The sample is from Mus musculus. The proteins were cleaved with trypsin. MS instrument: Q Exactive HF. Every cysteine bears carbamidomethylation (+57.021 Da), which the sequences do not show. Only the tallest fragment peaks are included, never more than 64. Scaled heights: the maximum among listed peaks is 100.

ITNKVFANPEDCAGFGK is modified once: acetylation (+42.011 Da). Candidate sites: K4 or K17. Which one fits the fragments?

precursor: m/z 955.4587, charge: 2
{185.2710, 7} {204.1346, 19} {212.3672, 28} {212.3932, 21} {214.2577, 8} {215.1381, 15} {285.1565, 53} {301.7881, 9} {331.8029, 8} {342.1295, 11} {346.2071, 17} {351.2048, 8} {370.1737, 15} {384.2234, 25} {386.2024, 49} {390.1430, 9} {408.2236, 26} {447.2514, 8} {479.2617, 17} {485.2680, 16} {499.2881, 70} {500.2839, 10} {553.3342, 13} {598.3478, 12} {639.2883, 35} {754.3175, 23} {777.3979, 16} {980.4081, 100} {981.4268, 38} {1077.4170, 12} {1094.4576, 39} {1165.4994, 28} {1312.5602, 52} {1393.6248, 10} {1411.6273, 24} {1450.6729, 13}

The site turns out to be K4: ITNK(ac)VFANPEDCAGFGK. Take b4 at 499.2881, y9 at 980.4081 and y12 at 1312.5602: this evidence fits K4 and not K17.

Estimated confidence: 99%
Peak assignments: 204.1346 = y2, 215.1381 = b2, 285.1565 = internal NK(ac), 342.1295 = internal PED, 351.2048 = y3, 384.2234 = internal NK(ac)V, 386.2024 = internal TNK(ac), 408.2236 = y4, 479.2617 = y5, 485.2680 = internal TNK(ac)V, 499.2881 = b4, 598.3478 = b5, 639.2883 = y6, 754.3175 = y7, 980.4081 = y9, 1077.4170 = y10-NH3, 1094.4576 = y10, 1165.4994 = y11, 1312.5602 = y12, 1393.6248 = y13-H2O, 1411.6273 = y13